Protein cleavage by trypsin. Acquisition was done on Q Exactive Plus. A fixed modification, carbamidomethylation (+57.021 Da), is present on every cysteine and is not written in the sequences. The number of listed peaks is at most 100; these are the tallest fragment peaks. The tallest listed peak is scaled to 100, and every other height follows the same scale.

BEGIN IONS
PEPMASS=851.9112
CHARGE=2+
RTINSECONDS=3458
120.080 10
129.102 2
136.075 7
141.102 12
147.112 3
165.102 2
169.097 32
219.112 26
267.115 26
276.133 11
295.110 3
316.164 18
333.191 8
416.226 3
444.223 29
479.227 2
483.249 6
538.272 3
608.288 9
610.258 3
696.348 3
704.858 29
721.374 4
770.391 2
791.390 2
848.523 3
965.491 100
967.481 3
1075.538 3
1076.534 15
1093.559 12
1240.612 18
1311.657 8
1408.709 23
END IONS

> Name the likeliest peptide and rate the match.
- YMPAFQPFLCMGLK, probability 99%

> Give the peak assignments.
965.491 [y(8)+]; 169.097 [internal PA]; 704.858 [y(12)++]; 444.223 [internal PAFQ]; 219.112 [internal AF]; 267.115 [a(2)+]; 1408.709 [y(12)+]; 316.164 [internal PAF]; 1240.612 [y(10)+]; 1076.534 [y(9)-NH3+]; 1093.559 [y(9)+]; 141.102 [internal PA-CO]; 276.133 [internal FQ]; 120.080 [Imm-F]; 608.288 [y(5)+]; 1311.657 [y(11)+]; 136.075 [Imm-Y]; 483.249 [y(8)++]; 721.374 [y(6)+]; 147.112 [y(1)+]; 696.348 [y(12)-NH3++]; 295.110 [b(2)+]; 129.102 [y(1)-H2O+]

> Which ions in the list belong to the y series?
y1, y5, y6, y8, y9, y10, y11 and y12.

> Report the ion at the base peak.
The peak at m/z 965.491 belongs to y(8)+, i.e. the last 8 residues (PFLCMGLK), charge 1+.